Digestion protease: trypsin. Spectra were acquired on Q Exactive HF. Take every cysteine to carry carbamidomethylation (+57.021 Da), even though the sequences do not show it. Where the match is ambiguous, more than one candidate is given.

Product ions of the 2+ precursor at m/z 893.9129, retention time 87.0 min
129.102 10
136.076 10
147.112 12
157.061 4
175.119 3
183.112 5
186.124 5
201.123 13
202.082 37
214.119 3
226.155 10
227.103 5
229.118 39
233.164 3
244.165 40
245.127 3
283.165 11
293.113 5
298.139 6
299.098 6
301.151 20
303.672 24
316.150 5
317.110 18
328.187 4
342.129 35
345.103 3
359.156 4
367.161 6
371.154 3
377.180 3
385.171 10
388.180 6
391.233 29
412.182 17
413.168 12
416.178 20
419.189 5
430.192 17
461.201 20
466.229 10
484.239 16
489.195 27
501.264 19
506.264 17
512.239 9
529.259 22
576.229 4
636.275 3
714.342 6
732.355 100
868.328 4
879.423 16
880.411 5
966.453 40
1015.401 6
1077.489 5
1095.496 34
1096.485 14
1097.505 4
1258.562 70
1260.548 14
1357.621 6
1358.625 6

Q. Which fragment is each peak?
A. 147.112 -> y1; 244.165 -> y2; 391.233 -> y3; 506.264 -> y4; 732.355 -> y6; 879.423 -> y7; 966.453 -> y8; 1095.496 -> y9; 1258.562 -> y10; 1357.621 -> y11; 229.118 -> b2; 316.150 -> b3; 430.192 -> b4; 529.259 -> b5; 129.102 -> y1-18; 226.155 -> y2-18; 714.342 -> y6-18; 1077.489 -> y9-18; 298.139 -> b3-18; 412.182 -> b4-18; 413.168 -> b4-17; 512.239 -> b5-17; 201.123 -> a2; 501.264 -> a5; 186.124 -> int(NV-28); 202.082 -> int(SN); 214.119 -> int(NV); 227.103 -> int(PE); 245.127 -> int(FP); 293.113 -> int(YE); 299.098 -> int(DSN-18); 301.151 -> int(SNV); 317.110 -> int(DSN); 342.129 -> int(PED); 377.180 -> int(NVY); 416.178 -> int(DSNV); 461.201 -> int(ESFP); 489.195 -> int(FPED); 136.076 -> Y immonium; 1358.625 -> y11 13C

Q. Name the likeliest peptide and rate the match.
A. LDSNVYESFPEDFPK - 99%

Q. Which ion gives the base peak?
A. m/z 732.355 = y6; the last 6 residues (PEDFPK), charge 1+.

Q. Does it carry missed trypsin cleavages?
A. There are none.